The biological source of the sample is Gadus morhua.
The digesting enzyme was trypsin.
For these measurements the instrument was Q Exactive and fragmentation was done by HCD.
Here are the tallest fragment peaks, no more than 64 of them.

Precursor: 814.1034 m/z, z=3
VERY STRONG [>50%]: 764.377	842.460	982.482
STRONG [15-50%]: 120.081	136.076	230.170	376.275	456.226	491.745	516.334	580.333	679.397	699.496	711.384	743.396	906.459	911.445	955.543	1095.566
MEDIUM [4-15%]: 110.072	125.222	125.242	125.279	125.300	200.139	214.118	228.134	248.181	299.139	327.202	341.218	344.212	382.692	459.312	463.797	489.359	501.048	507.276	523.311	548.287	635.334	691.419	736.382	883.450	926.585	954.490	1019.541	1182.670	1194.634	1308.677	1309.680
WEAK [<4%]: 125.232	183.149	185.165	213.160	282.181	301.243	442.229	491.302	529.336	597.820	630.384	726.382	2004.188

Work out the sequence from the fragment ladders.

Neutral precursor mass: 2439.288 Da, from m/z 814.1034 at charge 3+.

y fragments, read from the C-terminus, starting with one water and one proton (19.018):
y1 376.275: +357.257 = K(+229.16)
y2 523.311: +147.036 = M(+15.99)
y3 580.333: +57.022 = G
y4 743.396: +163.063 = Y
y5 906.459: +163.063 = Y
y6 1019.541: +113.082 = L/I
How far from the last y ion to MH+? 1420.75 = residues left unassigned

We read the b series from the N-terminus, starting from a proton (1.007):
b1 344.212: +343.205 = N with the terminal +229.16
b2 507.276: +163.064 = Y
b3 635.334: +128.058 = Q
b4 764.377: +129.043 = E
b5 911.445: +147.068 = F
b6 982.482: +71.037 = A
b7 1095.566: +113.084 = L/I
b8 1194.634: +99.068 = V
b9 1308.677: +114.043 = N

Given the precursor mass, the b ion at 1308.677 and the y ion at 1019.541 break bonds that are 113.08 apart: L/I

The peptide matched here is [+229.1629]-NYQEFALVNLIYYGM[+15.9949]K[+229.1629]; its mass is calculated as 2439.291 Da. The masses do not tell L from I, so that choice is not read from the ladders.

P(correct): 99%
Labelled peaks: 376.275 y1+ | 523.311 y2+ | 580.333 y3+ | 743.396 y4+ | 906.459 y5+ | 1019.541 y6+ | 344.212 b1+ | 507.276 b2+ | 635.334 b3+ | 764.377 b4+ | 911.445 b5+ | 982.482 b6+ | 1095.566 b7+ | 1194.634 b8+ | 1308.677 b9+ | 459.312 y2-CH4SO+ | 516.334 y3-CH4SO+ | 679.397 y4-CH4SO+ | 842.460 y5-CH4SO+ | 955.543 y6-CH4SO+ | 1182.670 y8-CH4SO+ | 736.382 a4+ | 883.450 a5+ | 954.490 a6+ | 185.165 internal LV-CO | 200.139 internal NL-CO | 213.160 internal LV | 214.118 internal VN | 228.134 internal NL | 327.202 internal LVN | 341.218 internal NLI | 120.081 immonium F | 136.076 immonium Y | 230.170 cleaved tag | 1309.680 b9+ isotope